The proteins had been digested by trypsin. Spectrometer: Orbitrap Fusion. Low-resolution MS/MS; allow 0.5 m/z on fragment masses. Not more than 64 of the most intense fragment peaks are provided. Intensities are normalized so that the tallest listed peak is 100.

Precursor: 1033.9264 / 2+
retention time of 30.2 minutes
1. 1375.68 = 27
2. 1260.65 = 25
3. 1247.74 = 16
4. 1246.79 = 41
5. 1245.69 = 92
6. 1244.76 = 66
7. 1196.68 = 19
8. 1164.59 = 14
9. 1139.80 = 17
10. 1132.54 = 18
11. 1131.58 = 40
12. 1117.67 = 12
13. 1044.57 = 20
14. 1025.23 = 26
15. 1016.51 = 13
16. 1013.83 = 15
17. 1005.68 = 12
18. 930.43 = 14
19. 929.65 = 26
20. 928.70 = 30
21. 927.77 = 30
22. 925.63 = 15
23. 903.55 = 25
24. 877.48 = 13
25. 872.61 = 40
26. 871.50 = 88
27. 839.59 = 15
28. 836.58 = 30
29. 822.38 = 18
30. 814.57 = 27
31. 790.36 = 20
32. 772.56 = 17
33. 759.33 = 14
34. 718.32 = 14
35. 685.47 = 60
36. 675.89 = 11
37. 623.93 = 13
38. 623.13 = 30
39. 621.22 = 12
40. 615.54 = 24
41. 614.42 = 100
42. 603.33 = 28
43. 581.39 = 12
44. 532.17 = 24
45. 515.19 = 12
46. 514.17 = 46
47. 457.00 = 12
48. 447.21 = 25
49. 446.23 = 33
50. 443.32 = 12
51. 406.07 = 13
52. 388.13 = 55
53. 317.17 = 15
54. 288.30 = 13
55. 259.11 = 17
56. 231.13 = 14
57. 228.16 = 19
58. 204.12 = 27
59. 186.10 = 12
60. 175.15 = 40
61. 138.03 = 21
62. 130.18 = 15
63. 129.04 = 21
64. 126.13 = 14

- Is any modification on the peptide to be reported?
  Yes, specifically oxidation on M3.

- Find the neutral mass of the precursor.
  The m/z less the proton mass (1.00728), all multiplied by 2, is 2065.838 Da.

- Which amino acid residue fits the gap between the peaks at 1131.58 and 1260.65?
  The distance between the peaks is 129.07, which fits the residue mass of glutamate (E), 129.04.

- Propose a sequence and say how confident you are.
  - EEM(ox)SGAADESDDEAPAGTIR (confidence 0.99)

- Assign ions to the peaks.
  y(1): 175.15
a(2): 231.13
b(2): 259.11
y(2): 288.30
b(3)-18: 388.13
b(3): 406.07
y(4): 446.23
b(5)-18: 532.17
b(6)-18: 603.33
y(6): 614.42
y(6) 13C: 615.54
b(6): 621.22
y(7): 685.47
y(15)^2+: 759.33
b(8)-17: 790.36
y(8): 814.57
precursor-18^2+: 1025.23
y(10): 1044.57
y(11): 1131.58
y(11) 13C: 1132.54
y(12): 1260.65
y(13): 1375.68

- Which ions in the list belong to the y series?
  y1, y2, y4, y6, y7, y8, y10, y11, y12, y13 and y15.

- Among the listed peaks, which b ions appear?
  b2, b3 and b6.